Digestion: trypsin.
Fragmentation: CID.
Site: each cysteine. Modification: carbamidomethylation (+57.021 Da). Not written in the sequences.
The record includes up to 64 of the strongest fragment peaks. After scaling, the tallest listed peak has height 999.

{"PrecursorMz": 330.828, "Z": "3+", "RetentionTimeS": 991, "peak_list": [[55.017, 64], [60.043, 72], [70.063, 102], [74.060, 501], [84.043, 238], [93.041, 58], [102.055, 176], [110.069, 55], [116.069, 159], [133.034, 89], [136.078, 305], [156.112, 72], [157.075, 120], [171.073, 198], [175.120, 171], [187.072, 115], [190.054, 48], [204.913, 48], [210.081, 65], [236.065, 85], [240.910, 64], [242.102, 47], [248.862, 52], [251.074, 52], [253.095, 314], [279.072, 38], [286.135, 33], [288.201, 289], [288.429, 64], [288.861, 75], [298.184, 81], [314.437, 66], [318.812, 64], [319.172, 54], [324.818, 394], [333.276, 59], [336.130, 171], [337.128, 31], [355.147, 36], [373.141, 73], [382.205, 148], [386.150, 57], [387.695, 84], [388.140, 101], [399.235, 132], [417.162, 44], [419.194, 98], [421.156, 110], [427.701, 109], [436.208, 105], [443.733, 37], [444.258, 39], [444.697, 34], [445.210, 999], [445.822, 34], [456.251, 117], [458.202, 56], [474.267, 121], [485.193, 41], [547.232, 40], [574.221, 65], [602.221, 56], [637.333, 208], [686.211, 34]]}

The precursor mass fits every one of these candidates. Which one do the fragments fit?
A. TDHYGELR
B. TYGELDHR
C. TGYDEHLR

Answer: A
Matching b and y ions: 8 for A, 2 for B and 3 for C.

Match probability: 99%
Marked peaks:
* 445.210 = y7^2
* 74.060 = a1
* 324.818 = precursor-H2O^3
* 253.095 = int DH
* 136.078 = Y immonium
* 288.201 = y2
* 84.043 = E-H2O immonium
* 637.333 = y5
* 102.055 = E immonium
* 175.120 = y1
* 336.130 = b3-H2O
* 399.235 = y3-H2O
* 474.267 = y4
* 456.251 = y4-H2O
* 187.072 = int GE
* 436.208 = y7-H2O^2
* 387.695 = y6^2
* 574.221 = b5
* 110.069 = H immonium
* 319.172 = y5^2